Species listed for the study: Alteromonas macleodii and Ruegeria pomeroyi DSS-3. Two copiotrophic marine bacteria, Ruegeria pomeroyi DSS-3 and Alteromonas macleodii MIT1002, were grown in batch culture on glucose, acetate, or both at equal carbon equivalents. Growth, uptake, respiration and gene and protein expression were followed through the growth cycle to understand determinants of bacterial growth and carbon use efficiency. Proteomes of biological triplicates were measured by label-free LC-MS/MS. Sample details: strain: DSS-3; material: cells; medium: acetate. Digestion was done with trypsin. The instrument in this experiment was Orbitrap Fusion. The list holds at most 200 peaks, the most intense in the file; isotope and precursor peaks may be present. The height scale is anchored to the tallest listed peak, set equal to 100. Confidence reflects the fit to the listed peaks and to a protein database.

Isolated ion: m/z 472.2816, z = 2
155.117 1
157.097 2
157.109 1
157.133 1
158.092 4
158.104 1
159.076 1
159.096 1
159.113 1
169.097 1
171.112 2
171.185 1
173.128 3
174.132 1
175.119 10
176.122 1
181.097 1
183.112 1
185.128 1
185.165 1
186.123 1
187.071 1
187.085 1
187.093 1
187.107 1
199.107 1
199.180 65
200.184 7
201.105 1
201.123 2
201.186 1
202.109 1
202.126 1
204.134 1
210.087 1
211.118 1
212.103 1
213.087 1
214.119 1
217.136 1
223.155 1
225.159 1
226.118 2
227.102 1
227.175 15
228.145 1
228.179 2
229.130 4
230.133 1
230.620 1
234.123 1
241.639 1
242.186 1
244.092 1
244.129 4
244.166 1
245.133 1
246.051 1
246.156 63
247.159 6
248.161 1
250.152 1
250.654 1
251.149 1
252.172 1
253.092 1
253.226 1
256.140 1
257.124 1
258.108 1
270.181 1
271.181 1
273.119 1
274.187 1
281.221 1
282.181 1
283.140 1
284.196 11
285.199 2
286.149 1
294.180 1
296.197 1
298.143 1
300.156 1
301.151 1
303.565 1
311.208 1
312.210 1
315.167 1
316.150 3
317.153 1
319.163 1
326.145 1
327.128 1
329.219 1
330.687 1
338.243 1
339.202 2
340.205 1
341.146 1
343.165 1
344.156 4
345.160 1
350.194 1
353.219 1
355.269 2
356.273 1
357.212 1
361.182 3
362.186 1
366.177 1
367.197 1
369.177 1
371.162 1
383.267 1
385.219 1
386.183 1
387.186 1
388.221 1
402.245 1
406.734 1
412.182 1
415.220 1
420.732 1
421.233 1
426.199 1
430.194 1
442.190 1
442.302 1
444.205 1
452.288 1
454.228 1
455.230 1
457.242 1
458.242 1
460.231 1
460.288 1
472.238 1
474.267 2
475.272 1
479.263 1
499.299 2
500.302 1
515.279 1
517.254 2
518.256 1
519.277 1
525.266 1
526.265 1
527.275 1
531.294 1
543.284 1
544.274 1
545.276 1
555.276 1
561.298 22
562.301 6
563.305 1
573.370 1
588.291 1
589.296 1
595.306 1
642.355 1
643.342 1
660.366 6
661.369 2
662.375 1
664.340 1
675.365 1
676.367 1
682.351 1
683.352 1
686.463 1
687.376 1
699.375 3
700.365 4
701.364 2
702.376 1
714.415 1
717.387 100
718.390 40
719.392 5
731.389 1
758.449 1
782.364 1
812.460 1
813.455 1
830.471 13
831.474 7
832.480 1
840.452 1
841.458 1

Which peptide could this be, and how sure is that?
IIGVSIDAR
Assignment confidence: 99%
Alternatives: -

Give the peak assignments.
157.10 → int GV
157.11 → y1-18
158.09 → y1-17
159.08 → int DA-28
159.10 → y1-17 M+1
159.11 → int VS-28
169.10 → int VS-18
171.11 → int IG
173.13 → int SI-28
174.13 → int SI-28 M+1
175.12 → y1
176.12 → y1 M+1
183.11 → int SI-18
187.07 → int DA
187.11 → int VS
199.18 → a2
200.18 → a2 M+1
201.12 → int SI
201.19 → a2 M+2
202.13 → int SI M+1
226.12 → int GVS-18
227.18 → b2
228.15 → y2-18
228.18 → b2 M+1
229.13 → y2-17
230.13 → y2-17 M+1
244.13 → int GVS
245.13 → int GVS M+1
246.16 → y2
247.16 → y2 M+1
248.16 → y2 M+2
270.18 → int IGV
271.18 → int IGV M+1
284.20 → b3
285.20 → b3 M+1
300.16 → int IDA
316.15 → int SID
317.15 → int SID M+1
330.69 → y6^2
344.16 → y3-17
345.16 → y3-17 M+1
350.19 → y7-18^2
355.27 → a4
356.27 → a4 M+1
357.21 → int IGVS
361.18 → y3
362.19 → y3 M+1
383.27 → b4
387.19 → int SIDA
406.73 → y8-18^2
415.22 → int VSID
452.29 → b5-18
457.24 → y4-17
458.24 → y4-17 M+1
474.27 → y4
475.27 → y4 M+1
543.28 → y5-18
544.27 → y5-17
545.28 → y5-17 M+1
561.30 → y5
562.30 → y5 M+1
563.31 → y5 M+2
642.36 → y6-18
643.34 → y6-17
660.37 → y6
661.37 → y6 M+1
662.38 → y6 M+2
699.38 → y7-18
700.37 → y7-17
701.36 → y7-17 M+1
717.39 → y7
718.39 → y7 M+1
719.39 → y7 M+2
812.46 → y8-18
830.47 → y8
831.47 → y8 M+1
832.48 → y8 M+2